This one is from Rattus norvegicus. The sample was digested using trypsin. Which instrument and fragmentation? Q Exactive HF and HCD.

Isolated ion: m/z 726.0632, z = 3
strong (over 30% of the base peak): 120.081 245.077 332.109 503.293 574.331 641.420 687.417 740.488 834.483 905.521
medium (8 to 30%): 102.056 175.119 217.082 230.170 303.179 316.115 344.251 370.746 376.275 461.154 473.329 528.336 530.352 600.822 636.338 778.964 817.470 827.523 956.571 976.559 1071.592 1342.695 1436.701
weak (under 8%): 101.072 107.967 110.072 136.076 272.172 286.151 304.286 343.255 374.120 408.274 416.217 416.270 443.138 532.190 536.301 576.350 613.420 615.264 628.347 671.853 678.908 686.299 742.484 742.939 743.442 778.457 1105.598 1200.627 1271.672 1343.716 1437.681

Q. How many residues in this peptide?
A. The peptide is 18 residues long.

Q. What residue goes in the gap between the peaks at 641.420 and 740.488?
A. Spacing 99.068 -> valine (V), residue mass 99.068.

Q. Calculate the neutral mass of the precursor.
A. 2175.168 Da, i.e. (m/z − 1.00728) × 3.

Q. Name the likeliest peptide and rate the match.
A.
#1 [TMT6plex]-IANLVSEDEAAFLASLQR 90%

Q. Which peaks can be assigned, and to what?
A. 101.072 immonium Q | 102.056 immonium E | 120.081 immonium F | 175.119 y1 | 217.082 int(SE) | 230.170 whole tag | 245.077 int(ED) | 286.151 y2-NH3 | 303.179 y2 | 316.115 int(DEA) | 332.109 int(SED) | 343.255 b1 | 374.120 int(EDE) | 461.154 int(SEDE) | 503.293 y4 | 528.336 b3 | 574.331 y5 | 641.420 b4 | 687.417 y6 | 740.488 b5 | 827.523 b6 | 834.483 y7 | 905.521 y8 | 956.571 b7 | 976.559 y9 | 1071.592 b8 | 1105.598 y10 | 1200.627 b9 | 1271.672 b10 | 1342.695 b11 | 1436.701 y13

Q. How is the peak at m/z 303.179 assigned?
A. m/z 303.179, ion y2, the last 2 residues (QR), charge 1+.

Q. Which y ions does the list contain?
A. y1, y2, y4, y5, y6, y7, y8, y9, y10 and y13.

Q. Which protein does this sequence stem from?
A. Alanine--tRNA ligase, mitochondrial (Aars2, D3ZX08), residues 397 to 414.